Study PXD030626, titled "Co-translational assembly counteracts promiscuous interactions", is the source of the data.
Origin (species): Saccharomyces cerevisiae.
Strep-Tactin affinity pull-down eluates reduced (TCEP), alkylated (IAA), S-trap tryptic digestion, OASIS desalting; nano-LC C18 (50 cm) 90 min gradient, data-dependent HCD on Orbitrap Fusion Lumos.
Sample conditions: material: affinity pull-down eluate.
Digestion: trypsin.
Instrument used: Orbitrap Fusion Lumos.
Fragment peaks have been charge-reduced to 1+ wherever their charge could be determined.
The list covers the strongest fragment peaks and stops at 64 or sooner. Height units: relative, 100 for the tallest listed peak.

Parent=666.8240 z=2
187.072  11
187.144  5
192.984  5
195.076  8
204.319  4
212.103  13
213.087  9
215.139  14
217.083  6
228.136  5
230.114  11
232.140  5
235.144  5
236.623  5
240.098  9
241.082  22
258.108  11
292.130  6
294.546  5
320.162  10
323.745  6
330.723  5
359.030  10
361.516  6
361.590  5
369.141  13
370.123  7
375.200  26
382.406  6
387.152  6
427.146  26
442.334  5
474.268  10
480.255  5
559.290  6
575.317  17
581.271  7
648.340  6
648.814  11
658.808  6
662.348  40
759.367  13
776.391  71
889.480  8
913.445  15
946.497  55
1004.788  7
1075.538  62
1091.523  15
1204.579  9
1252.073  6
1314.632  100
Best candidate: QEEGLNSTVAER (0.99)
Mods: none
Chemical formula: C53H89N17O23
Error: +1.3 ppm
Matched intensity: 57%
Taxon: Saccharomyces cerevisiae
Assignments: 375.20 y3; 474.27 y4; 575.32 y5; 662.35 y6; 776.39 y7; 889.48 y8; 946.50 y9; 1075.54 y10; 1204.58 y11; 258.11 b2; 387.15 b3; 759.37 y7-NH3; 240.10 b2-H2O; 241.08 b2-NH3; 369.14 b3-H2O; 370.12 b3-NH3; 427.15 b4-NH3; 230.11 a2; 187.07 int EG; 228.14 int LN